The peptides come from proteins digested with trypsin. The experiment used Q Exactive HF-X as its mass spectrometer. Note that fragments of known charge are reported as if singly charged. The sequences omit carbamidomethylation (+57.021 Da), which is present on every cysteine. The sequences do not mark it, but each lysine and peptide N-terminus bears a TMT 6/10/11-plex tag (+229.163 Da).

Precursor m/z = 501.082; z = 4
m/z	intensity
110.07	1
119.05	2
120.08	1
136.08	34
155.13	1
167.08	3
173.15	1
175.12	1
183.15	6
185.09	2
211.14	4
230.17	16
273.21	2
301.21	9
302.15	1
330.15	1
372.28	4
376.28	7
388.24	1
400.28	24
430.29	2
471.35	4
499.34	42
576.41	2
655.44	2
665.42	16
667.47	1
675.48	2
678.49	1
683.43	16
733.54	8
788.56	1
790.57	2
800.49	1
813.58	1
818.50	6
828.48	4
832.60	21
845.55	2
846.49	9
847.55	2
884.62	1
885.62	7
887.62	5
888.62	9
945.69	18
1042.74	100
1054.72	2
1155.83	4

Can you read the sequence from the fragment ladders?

Precursor: m/z 501.082; charge: 4+; neutral mass: 2000.299 Da.

y ions: C-terminus first, starting mass water plus a proton (19.018):
y1 376.28: +357.26 = K(+229.16)
y2 733.54: +357.26 = K(+229.16)
y3 832.60: +99.06 = V
y4 945.69: +113.09 = L/I
y5 1042.74: +97.05 = P
y6 1155.83: +113.09 = L/I
Delta (MH+ - last y): 845.48 = a gap of unknown composition

From the N-terminus, the b series, with one proton (1.007) as its origin:
b1 301.21: +300.20 = A with the terminal +229.16
b2 400.28: +99.07 = V
b3 499.34: +99.06 = V
b5 683.43: +184.09 = a gap that could be P + S
b6 846.49: +163.06 = Y

Partial sequence: AVV[gap 184.09]YLPLVKK. Each L may be isoleucine.

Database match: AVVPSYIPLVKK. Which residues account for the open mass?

- PS: calculated 184.085, observed 184.09
Total: 2000.301 Da calculated, 2000.299 Da from the precursor.

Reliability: confident, 99%
Fragment assignments:
mz,ion
1042.74,y5
499.34,b3
136.08,imm. Y
400.28,b2
832.60,y3
945.69,y4
683.43,b5
230.17,cleaved tag
665.42,b5-H2O
846.49,b6
301.21,b1
733.54,y2
376.28,y1
818.50,a6
183.15,int. IP-CO
1155.83,y6
211.14,int. IP
372.28,a2
828.48,b6-H2O
471.35,a3
167.08,int. PS-H2O
655.44,a5
273.21,a1
185.09,int. PS
667.47,int. PLVK